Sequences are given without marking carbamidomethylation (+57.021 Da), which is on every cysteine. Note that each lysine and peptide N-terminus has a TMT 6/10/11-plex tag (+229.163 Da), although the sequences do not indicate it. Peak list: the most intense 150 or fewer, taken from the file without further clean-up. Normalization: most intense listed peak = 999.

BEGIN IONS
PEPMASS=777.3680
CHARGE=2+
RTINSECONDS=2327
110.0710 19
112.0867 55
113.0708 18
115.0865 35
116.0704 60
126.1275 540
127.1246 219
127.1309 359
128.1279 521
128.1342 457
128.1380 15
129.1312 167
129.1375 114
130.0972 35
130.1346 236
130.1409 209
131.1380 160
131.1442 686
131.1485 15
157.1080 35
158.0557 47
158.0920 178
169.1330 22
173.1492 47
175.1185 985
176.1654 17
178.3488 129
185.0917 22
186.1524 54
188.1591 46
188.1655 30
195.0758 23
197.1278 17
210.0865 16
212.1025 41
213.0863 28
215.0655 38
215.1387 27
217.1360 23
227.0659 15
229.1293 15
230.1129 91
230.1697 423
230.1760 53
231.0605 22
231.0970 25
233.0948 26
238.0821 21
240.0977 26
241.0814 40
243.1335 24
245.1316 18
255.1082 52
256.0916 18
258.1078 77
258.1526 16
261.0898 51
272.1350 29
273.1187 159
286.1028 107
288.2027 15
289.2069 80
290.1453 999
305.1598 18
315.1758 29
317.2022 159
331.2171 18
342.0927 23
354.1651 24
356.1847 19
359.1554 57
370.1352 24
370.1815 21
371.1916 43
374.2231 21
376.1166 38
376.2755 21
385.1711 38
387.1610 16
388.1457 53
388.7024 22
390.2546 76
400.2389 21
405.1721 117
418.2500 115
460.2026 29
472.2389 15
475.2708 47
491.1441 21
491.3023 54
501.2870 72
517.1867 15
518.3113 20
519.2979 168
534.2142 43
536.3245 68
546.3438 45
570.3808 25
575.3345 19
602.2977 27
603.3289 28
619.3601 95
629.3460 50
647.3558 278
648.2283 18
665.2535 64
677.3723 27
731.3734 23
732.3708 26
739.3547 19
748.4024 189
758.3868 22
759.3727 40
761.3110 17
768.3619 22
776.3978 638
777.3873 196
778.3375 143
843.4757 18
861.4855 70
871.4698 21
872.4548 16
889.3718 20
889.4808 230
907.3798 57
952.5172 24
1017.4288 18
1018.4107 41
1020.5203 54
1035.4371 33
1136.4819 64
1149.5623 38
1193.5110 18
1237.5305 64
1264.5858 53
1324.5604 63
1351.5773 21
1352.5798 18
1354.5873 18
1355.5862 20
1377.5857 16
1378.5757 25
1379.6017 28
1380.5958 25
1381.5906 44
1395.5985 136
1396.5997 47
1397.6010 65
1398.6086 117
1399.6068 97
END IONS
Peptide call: STTQELMEDDR
Confidence: secure, 99%
Mods: only the fixed ones; Precursor mass error: -1.8 ppm; Bonds covered: 9 of 10; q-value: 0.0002
Labelled peaks: 290.1453: y2; 175.1185: y1; 131.1442: tag reporter; 126.1275: tag reporter; 128.1279: tag reporter; 128.1342: tag reporter; 230.1697: intact tag; 127.1309: tag reporter; 647.3558: b4; 130.1346: tag reporter; 889.4808: b6; 127.1246: tag reporter; 130.1409: tag reporter; 158.0920: y1-NH3; 519.2979: b3; 129.1312: tag reporter; 131.1380: tag reporter; 273.1187: y2-NH3; 317.2022: b1; 405.1721: y3; 418.2500: b2; 129.1375: tag reporter; 619.3601: a4; 230.1129: internal TQ; 289.2069: a1; 258.1078: internal QE; 390.2546: a2; 501.2870: b3-H2O; 861.4855: a6; 665.2535: y5; 1136.4819: y9; 1237.5305: y10; 359.1554: internal TQE; 907.3798: y7; 112.0867: R-NH3 immonium; 1020.5203: b7; 491.3023: a3; 388.1457: y3-NH3; 1264.5858: b9; 261.0898: internal ME; 629.3460: b4-H2O; 371.1916: internal QEL; 534.2142: y4; 212.1025: internal TQ-H2O; 1018.4107: y8-NH3; 759.3727: b5-NH3; 1149.5623: b8; 376.1166: internal MED; 157.1080: y1-H2O; 1035.4371: y8; 272.1350: y2-H2O; 460.2026: internal TTQE; 215.1387: internal EL-CO; 233.0948: internal ME-CO; 240.0977: internal QE-H2O; 243.1335: internal EL; 217.1360: internal LM-CO; 758.3868: b5-H2O; 768.3619: precursor-H2O^2; 231.0605: internal DD; 491.1441: internal MEDD; 871.4698: b6-H2O; 400.2389: b2-H2O; 889.3718: y7-H2O; 245.1316: internal LM; 648.2283: y5-NH3; 1017.4288: y8-H2O; 761.3110: y6-NH3; 872.4548: b6-NH3; 387.1610: y3-H2O; 472.2389: internal TQEL; 128.1380: tag reporter; 517.1867: y4-NH3; 131.1485: tag reporter

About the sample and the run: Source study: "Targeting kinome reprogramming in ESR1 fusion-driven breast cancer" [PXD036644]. Species in the dataset: Homo sapiens and Mus musculus. Experimental condition: material: patient-derived xenograft tumor; clinical group: ER-positive breast cancer; fraction: 04. Proteolysis: trypsin. Spectra were acquired by HCD fragmentation; the instrument was LTQ Orbitrap.